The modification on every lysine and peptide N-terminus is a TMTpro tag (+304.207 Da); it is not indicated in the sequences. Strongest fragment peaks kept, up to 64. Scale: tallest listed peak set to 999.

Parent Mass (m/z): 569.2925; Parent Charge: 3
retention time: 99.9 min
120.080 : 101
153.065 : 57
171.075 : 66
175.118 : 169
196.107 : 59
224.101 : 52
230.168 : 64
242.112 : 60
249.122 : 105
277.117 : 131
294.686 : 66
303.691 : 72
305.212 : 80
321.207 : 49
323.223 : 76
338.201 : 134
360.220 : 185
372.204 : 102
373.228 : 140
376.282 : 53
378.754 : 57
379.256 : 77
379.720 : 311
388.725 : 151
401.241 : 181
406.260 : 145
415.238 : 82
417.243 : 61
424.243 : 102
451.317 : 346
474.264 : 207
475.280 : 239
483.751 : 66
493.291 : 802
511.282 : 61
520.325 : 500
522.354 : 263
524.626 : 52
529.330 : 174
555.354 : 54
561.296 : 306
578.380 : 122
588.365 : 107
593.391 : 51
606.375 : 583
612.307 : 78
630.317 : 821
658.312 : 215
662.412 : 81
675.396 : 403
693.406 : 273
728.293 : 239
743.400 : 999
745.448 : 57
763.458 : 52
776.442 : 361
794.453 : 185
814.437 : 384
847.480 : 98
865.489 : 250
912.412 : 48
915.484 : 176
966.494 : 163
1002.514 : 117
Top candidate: TSLSTALS[Phospho]SGLER
Estimated confidence: 0.95
Also possible: none found
Mods: phosphorylation on S8 | Matched intensity: 61% | Backbone bonds with an ion: 11 of 12 | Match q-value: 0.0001 | Observed mass: 1704.856 Da | Order not fixed by the main ion series: L11-E12
Peak assignments:
175.118: y1
305.212: intact tag
372.204: y7-98(2+)
406.260: b1
417.243: y3
474.264: y4
475.280: b2-18
493.291: b2
561.296: y5
578.380: a3
588.365: b3-18
606.375: b3
630.317: y6-98
675.396: b4-18
693.406: b4
728.293: y6
743.400: y7-98
776.442: b5-18
794.453: b5
814.437: y8-98
847.480: b6-18
865.489: b6
912.412: y8
915.484: y9-98
1002.514: y10-98

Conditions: Experimental condition: fraction: 7. Protease: trypsin. The experiment used HCD for fragmentation.